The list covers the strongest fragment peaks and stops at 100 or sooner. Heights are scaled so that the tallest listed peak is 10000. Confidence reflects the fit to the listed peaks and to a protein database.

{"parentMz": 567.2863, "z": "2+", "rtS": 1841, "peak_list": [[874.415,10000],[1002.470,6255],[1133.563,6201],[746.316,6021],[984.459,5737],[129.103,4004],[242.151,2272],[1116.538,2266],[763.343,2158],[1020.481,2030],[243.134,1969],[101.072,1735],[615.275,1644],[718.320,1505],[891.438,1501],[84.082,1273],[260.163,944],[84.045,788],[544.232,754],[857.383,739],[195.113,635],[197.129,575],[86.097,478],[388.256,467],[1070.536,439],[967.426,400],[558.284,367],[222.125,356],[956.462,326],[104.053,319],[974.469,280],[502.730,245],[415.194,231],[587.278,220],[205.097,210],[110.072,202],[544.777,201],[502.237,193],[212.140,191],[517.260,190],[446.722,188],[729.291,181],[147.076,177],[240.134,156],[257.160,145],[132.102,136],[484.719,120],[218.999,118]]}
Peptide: REEEAMKQI - 0.99
Chemical formula: C46H80N14O17S
Calculated mass: 1132.5547 Da
Precursor mass error: +3.0 ppm
Matched intensity: 75%
Protein: 5'-deoxynucleotidase HDDC2 (HDDC2, Q7Z4H3)
Protein positions: 101-109
Organism: Homo sapiens
Measured neutral mass: 1132.558 Da
Ion assignments:
84.045  imm. E-18
84.082  imm. K-17
86.097  imm. L/I
101.072  imm. Q
104.053  imm. M
132.102  y(1)
242.151  y(2)-18
243.134  y(2)-17
257.160  internal KQ
260.163  y(2)
388.256  y(3)
415.194  b(3)
544.232  b(4)
558.284  precursor-18^2
587.278  a(5)
615.275  b(5)
718.320  a(6)
729.291  b(6)-17
746.316  b(6)
857.383  b(7)-17
874.415  b(7)
974.469  a(8)
984.459  b(8)-18
1002.470  b(8)
1133.563  precursor

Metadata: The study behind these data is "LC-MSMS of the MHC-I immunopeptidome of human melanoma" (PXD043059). The sample under study is from Homo sapiens. Sample details: extract: MHC class I immunoprecipitated peptides. Prep note: protease digestion skipped. Instrument: orbitrap.